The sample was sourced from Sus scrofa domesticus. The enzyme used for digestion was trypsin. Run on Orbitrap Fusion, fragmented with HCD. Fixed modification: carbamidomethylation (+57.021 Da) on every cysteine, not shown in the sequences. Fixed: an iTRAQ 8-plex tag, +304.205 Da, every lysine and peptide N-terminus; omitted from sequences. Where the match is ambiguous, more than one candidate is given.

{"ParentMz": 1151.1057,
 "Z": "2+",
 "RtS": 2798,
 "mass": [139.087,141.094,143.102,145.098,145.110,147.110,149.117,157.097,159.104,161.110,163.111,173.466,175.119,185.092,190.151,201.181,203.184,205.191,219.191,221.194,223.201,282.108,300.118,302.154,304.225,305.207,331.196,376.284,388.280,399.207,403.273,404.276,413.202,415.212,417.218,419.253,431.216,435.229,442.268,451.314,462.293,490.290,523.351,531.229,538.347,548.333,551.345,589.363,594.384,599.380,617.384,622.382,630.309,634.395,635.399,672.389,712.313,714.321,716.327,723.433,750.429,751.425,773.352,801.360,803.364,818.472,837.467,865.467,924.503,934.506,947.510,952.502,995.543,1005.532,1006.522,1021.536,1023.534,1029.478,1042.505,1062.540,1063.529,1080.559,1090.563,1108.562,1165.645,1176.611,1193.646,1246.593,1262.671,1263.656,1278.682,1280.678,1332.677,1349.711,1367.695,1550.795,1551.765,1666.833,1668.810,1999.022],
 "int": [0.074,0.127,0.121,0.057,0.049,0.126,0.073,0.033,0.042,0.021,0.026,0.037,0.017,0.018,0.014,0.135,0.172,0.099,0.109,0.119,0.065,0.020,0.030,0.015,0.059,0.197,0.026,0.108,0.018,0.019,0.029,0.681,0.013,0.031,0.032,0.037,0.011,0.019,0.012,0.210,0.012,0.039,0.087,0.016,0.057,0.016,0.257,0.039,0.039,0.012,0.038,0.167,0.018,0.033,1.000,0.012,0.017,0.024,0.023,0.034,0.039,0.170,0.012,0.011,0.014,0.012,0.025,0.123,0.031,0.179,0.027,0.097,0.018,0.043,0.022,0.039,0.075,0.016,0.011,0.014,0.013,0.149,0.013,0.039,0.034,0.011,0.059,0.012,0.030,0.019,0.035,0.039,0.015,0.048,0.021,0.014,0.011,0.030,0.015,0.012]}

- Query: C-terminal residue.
  Lysine (K).

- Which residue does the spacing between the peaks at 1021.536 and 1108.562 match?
  Measured gap 87.026 versus residue mass 87.032: a match to serine (S).

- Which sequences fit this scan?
  VFAENSAGLSSPSDPSK
Confidence: 99%

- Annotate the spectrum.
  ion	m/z
int(SP-28)	157.10
int(SP)	185.09
int(PSD-18)	282.11
int(PSD)	300.12
a1	376.28
b1	404.28
y1	451.31
a2	523.35
y2	538.35
b2	551.35
a3	594.38
y3-18	617.38
b3	622.38
y3	635.40
a4	723.43
y4	750.43
b4	751.43
y5	837.47
b5	865.47
a6	924.50
y6	934.51
b6	952.50
a7	995.54
b7-18	1005.53
b7-17	1006.52
y7	1021.54
b7	1023.53
b8-18	1062.54
b8-17	1063.53
b8	1080.56
y8-18	1090.56
y8	1108.56
a9	1165.65
b9-17	1176.61
b9	1193.65
b10-18	1262.67
b10-17	1263.66
y10	1278.68
b10	1280.68
y11-17	1332.68
y11	1349.71
b11	1367.70
y13	1550.80
b13	1551.77
b14	1666.83

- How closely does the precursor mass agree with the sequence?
  A theoretical m/z of 1151.1128 puts the error at -6.1 ppm.

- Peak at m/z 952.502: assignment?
  The peak at m/z 952.502 comes from b6, that is, the first 6 residues (VFAENS), charge 1+.

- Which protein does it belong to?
  Titin (A0A480SN35), residues 22606 to 22622; number of other genes with the same peptide: 18.